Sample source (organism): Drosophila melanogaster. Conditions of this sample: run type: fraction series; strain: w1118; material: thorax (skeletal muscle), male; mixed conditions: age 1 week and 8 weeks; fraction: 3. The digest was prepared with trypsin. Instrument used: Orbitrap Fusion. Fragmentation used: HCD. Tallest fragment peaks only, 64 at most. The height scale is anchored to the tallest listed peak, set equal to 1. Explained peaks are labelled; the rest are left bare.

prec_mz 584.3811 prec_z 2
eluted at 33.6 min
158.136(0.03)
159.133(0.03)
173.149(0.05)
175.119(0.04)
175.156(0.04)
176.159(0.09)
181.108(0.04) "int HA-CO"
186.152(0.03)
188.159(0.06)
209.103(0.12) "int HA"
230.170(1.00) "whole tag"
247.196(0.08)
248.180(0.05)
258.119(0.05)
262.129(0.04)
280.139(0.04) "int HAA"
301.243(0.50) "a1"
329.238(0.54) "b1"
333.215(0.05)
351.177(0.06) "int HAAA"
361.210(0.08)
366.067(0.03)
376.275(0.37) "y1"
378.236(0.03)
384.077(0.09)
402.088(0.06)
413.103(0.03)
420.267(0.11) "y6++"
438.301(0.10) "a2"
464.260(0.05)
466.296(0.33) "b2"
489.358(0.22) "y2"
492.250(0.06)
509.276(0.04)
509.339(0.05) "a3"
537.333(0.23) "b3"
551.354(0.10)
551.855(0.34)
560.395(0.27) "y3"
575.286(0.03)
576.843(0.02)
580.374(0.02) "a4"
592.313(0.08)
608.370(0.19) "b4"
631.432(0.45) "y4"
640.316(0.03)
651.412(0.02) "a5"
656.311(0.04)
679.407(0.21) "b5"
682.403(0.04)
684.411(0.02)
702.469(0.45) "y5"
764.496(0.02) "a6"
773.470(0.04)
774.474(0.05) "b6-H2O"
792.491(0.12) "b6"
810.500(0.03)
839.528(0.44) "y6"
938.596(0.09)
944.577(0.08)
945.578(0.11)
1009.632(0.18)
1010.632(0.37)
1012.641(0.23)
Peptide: [TMT6plex]-VHAAALK[TMT6plex]
ID confidence: very high
Modified residues: a TMT 6/10/11-plex tag on the N-terminus and a TMT 6/10/11-plex tag on K7
Share of listed intensity explained: 67%
Backbone bonds with an ion: 6 of 6
Observed mass: 1166.748 Da
Residues the ladder does not order: none